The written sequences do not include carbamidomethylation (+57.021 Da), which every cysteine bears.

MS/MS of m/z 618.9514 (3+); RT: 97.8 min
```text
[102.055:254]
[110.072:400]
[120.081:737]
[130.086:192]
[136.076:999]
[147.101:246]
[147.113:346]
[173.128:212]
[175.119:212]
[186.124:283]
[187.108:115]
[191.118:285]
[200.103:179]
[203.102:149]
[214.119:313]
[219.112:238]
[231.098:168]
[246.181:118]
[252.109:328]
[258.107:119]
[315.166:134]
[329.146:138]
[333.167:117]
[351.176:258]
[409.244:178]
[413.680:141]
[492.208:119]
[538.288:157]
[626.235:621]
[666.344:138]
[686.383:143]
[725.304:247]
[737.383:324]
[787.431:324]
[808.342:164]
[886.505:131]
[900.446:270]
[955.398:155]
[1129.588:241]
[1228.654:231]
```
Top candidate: HNVCDVTEYAQEYVK (very strong, 99%)
Formula: C80H119N21O28S
Mass error: +3.7 ppm
Intensity explained: 68%
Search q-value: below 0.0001
Protein: Flagellar associated protein (fap144, A8JG37)
Position in protein: 116-130
Taxon: Chlamydomonas reinhardtii
Measured neutral mass: 1853.832 Da
Stretches of unproven order: H1-N2, C4-D5
Peaks accounted for: Imm-Y = 136.076, b5 = 626.235, Imm-H = 110.072, y1 = 147.113, b2 = 252.109, y6 = 737.383, internal NV = 214.119, internal NV-28 = 186.124, y7 = 900.446, b3 = 351.176, Imm-E = 102.055, b6 = 725.304, y1-17 = 130.086, internal AQ = 200.103, y3 = 409.244, internal TE = 231.098, b7-18 = 808.342, y4 = 538.288, b8 = 955.398, internal TE-28 = 203.102, b7^2+ = 413.680, internal AQE = 329.146, y5 = 666.344, internal QE = 258.107, internal EYAQ = 492.208, y2 = 246.181, b3-18 = 333.167

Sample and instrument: The sample analysed here came from Chlamydomonas reinhardtii. Sample conditions: strain: 21gr (CC-1690, mt+); genotype: wild type; material: cilia. Protein digestion was performed with trypsin. For these measurements the instrument was Q Exactive HF and fragmentation was done by HCD.